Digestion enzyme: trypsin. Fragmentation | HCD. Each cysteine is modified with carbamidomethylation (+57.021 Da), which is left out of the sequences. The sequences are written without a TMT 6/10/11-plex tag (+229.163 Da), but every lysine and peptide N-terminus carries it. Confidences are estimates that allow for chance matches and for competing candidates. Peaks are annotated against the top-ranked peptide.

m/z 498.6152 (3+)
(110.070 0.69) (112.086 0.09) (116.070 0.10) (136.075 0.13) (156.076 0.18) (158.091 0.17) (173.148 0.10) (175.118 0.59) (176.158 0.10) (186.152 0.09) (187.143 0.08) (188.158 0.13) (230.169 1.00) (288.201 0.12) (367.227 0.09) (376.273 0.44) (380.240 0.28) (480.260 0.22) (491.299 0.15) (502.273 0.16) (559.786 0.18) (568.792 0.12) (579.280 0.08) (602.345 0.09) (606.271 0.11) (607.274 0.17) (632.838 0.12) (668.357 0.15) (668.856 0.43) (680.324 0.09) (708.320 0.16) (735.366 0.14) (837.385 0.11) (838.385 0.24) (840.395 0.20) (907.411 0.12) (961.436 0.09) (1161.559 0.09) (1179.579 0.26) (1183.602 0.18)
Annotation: y1 = 376.27, y2 = 491.30, y4 = 735.37, y6 = 907.41, b3^2+ = 380.24, b5^2+ = 502.27, b6^2+ = 559.79, tag ion = 230.17
Peptide: KGDEDDK
Posterior probability: 0.98
Mods: only the fixed ones | Calculated mass: 1492.8342 Da | Error: -7.0 ppm | Matched intensity: 31% | Bonds covered: 4 of 6 | Precursor neutral mass: 1492.824 Da | Order not fixed by the main ion series: G2-D3, E4-D5